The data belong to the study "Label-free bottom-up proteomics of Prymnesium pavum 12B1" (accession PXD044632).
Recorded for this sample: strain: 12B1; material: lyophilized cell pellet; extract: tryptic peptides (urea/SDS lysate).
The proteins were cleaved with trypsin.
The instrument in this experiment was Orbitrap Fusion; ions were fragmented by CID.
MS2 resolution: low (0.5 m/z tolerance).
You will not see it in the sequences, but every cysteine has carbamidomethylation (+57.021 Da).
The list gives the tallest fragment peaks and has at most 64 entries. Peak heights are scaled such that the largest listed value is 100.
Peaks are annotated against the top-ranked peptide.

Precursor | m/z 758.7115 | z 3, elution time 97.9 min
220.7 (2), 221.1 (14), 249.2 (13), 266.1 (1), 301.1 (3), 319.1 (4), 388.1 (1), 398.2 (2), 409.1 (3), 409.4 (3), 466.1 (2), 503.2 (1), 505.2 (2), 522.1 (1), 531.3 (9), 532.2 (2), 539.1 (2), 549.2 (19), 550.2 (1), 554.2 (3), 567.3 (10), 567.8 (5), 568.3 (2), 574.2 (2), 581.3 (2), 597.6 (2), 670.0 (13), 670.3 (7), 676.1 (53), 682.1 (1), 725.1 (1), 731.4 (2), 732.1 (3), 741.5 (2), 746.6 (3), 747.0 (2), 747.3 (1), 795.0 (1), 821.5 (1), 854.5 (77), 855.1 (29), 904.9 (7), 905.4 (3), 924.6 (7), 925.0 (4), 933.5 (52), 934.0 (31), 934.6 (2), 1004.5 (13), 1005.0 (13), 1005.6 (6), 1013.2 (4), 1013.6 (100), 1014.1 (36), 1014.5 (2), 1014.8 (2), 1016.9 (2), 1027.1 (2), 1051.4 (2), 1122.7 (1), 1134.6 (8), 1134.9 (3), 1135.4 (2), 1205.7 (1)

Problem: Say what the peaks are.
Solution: 398.2 y4, 554.2 y6, 1134.6 y11, 567.8 y11^2, 854.5 y16^2, 904.9 y17^2, 933.5 y18^2, 1013.6 y19^2, 676.1 y19^3, 249.2 b2, 409.1 b3, 567.3 b5, 924.6 y18-H2O^2, 1004.5 y19-H2O^2, 670.0 y19-H2O^3, 549.2 b5-H2O, 221.1 a2, 550.2 b5-H2O+i

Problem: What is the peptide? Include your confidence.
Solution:
1. TFCGTPEYLAPEILQGVGHGK (0.98)

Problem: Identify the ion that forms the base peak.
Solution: m/z 1013.6 corresponds to y19^2, i.e. the last 19 residues (CGTPEYLAPEILQGVGHGK), charge 2+.

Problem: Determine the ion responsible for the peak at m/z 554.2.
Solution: m/z 554.2 is y6: the last 6 residues (GVGHGK), charge 1+.